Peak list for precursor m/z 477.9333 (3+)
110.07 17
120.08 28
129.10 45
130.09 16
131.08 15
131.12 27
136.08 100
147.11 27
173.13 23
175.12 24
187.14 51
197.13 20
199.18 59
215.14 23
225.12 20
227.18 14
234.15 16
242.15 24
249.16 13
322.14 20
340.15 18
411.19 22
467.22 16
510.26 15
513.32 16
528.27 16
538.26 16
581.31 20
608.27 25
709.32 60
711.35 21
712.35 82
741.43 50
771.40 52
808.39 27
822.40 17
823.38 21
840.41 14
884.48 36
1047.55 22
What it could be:
  LLSAYLGTHEISK | 99%
Formula: C65H106N16O20 | Mass error: +0.8 ppm | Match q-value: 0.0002 | From protein: mannosyl-glycoprotein endo-beta-N-acetylglucosaminidase (Tb09.160.2050, Q38FI8) | Location: 1013-1025
Fragment matches: 110.07 -> imm H, 129.10 -> y1-H2O, 130.09 -> y1-NH3, 136.08 -> imm Y, 147.11 -> y1, 199.18 -> a2, 227.18 -> b2, 234.15 -> y2, 322.14 -> internal SAY, 467.22 -> internal HEIS, 771.40 -> y7, 884.48 -> y8, 1047.55 -> y9

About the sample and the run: The sample originates from Trypanosoma brucei. The sample: material: cells; time: bloodstream form. Cleavage enzyme: trypsin. Spectra from Q Exactive. Fragments with a clear isotope pattern were recalculated as singly charged ions.